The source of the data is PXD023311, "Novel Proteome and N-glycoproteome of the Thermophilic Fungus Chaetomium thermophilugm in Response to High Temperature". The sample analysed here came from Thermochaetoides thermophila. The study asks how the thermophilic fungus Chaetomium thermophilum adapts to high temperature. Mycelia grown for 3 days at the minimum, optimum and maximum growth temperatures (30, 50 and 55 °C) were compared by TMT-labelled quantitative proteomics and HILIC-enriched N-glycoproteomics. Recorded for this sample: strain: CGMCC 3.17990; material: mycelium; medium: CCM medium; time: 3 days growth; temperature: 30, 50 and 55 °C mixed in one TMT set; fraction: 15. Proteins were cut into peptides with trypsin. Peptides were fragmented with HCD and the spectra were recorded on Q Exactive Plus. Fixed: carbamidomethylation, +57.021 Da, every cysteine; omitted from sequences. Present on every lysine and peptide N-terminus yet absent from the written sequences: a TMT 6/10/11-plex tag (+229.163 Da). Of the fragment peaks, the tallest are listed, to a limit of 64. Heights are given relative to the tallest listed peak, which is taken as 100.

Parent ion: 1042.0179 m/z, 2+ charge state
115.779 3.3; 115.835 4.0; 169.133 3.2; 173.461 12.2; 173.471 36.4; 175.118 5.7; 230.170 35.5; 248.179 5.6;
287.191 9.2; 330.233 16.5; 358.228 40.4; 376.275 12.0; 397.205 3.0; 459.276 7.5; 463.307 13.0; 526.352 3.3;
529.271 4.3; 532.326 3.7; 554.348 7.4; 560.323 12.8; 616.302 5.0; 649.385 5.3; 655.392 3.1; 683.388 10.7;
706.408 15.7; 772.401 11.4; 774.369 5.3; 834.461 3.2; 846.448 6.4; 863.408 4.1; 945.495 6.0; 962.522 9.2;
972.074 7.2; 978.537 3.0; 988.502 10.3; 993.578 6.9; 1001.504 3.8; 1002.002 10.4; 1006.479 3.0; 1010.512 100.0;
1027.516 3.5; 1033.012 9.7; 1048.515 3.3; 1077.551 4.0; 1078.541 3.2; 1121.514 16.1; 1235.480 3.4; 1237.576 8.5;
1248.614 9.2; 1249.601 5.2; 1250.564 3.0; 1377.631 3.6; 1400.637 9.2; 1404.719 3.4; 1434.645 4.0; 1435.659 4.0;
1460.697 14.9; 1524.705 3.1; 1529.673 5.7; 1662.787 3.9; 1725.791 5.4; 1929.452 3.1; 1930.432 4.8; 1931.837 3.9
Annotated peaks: 358.228 = b2, 230.170 = whole tag, 330.233 = a2, 1121.514 = b8, 706.408 = y4, 463.307 = y2, 376.275 = y1, 683.388 = b5, 1033.012 = precursor-H2O++, 1400.637 = y9, 962.522 = y6, 287.191 = b1, 1237.576 = y8, 554.348 = b4, 846.448 = b6, 945.495 = y6-NH3, 1529.673 = y10, 1725.791 = y12, 649.385 = y3, 863.408 = y12++, 1077.551 = y7, 1435.659 = b11 13C, 1434.645 = b11, 1377.631 = b10, 526.352 = a4, 834.461 = y5, 655.392 = a5, 1006.479 = b7, 397.205 = internal-APVE
Top hit: GAPVEYCDQQGWSK 99%
Precursor mass error: -1.6 ppm
Intensity explained: 46%
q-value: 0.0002
Source protein: HECT-type E3 ubiquitin transferase (CTHT_0005350, G0RY44)
Observed mass: 2082.021 Da
Residues whose order the peaks leave open: P3-V4